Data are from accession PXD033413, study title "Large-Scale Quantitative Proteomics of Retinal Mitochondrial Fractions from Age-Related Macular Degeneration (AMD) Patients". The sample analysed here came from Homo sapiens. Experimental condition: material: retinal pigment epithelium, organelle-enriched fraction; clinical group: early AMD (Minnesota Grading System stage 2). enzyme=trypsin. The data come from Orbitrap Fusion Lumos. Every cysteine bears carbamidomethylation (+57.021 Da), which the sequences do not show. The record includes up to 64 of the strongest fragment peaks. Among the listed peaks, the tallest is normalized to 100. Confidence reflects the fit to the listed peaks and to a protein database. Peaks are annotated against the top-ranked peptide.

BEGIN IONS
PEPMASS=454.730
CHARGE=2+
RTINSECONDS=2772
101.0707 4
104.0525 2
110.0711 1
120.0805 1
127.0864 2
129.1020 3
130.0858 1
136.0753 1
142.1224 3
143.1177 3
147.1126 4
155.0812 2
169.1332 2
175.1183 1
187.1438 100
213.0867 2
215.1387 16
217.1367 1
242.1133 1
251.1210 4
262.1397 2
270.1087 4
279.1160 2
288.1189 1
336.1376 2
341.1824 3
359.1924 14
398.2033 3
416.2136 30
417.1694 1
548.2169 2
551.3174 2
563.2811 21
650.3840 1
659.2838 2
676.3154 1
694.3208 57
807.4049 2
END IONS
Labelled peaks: y_1 at 147.1126 | y_2 at 262.1397 | y_3 at 359.1924 | y_4 at 416.2136 | y_5 at 563.2811 | y_6 at 694.3208 | y_7 at 807.4049 | b_2 at 215.1387 | y_1-H2O at 129.1020 | y_1-NH3 at 130.0858 | y_3-H2O at 341.1824 | y_4-H2O at 398.2033 | y_6-H2O at 676.3154 | a_2 at 187.1438 | int GP-CO at 127.0864 | int GP at 155.0812 | int PD at 213.0867 | int MF-CO at 251.1210 | int GPD at 270.1087 | int MF at 279.1160 | int MFG at 336.1376 | immonium M at 104.0525 | immonium F at 120.0805
Candidate sequences:
1. TIMFGPDK (prob. 99%)
Theoretical neutral mass: 907.4473 Da; Cleavages seen: 7 of 7; From protein: Calnexin (CANX, P27824); Position in protein: 186-193; Species: Homo sapiens; Cleavage: one end was not made by the enzyme